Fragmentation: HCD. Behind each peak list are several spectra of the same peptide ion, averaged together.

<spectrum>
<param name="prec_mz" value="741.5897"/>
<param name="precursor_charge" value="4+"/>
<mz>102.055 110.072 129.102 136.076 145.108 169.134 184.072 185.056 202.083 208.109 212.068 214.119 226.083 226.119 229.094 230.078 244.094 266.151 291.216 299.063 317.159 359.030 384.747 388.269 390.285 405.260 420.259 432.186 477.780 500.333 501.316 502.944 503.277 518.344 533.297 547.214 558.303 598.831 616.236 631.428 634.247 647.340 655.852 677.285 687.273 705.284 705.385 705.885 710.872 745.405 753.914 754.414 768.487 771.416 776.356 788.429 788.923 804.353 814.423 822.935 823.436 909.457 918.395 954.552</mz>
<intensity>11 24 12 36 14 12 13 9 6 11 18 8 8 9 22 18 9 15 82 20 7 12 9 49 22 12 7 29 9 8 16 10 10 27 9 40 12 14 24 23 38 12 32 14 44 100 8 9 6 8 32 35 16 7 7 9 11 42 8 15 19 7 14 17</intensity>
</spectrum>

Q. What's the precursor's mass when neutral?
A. 2962.330 Da, found by subtracting 1.00728 from the m/z and multiplying the difference by 4.

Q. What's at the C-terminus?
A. Lysine (K)

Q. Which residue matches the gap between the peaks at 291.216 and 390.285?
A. The step is 99.069; valine (V) has residue mass 99.068 and matches it.

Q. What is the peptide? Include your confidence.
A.
1) (itraq4)-GDDDSAVNNNGSS(ph)PVNNQGEHIQVK(itraq4) (prob. 0.90)
2) (itraq4)-GDDDSAVNNNGS(ph)SPVNNQGEHIQVK(itraq4) (prob. 0.10)
The doubt is over which residue is modified.

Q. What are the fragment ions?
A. imm E = 102.055, imm H = 110.072, whole tag = 145.108, internal VN = 214.119, internal NN = 229.094, y1 = 291.216, b2 = 317.159, y5(2+) = 384.747, y2 = 390.285, b3 = 432.186, y7(2+) = 477.780, y3-H2O = 500.333, y3-NH3 = 501.316, y12(3+) = 502.944, y12(3+) isotope = 503.277, y3 = 518.344, y8-NH3(2+) = 533.297, b4 = 547.214, y9(2+) = 598.831, b5-H2O = 616.236, y4 = 631.428, b5 = 634.247, y10-NH3(2+) = 647.340, y10(2+) = 655.852, a6 = 677.285, b6-H2O = 687.273, b6 = 705.284, y11(2+) = 705.385, y11(2+) isotope = 705.885, y12-NH3(2+) = 745.405, y12(2+) = 753.914, y12(2+) isotope = 754.414, y5 = 768.487, a7 = 776.356, y13-H3PO4(2+) = 788.429, y13-H3PO4(2+) isotope = 788.923, b7 = 804.353, b8 = 918.395, y7 = 954.552

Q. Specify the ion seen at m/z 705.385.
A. The identity of the m/z 705.385 peak is y11(2+): the last 11 residues (VNNQGEHIQVK), charge 2+.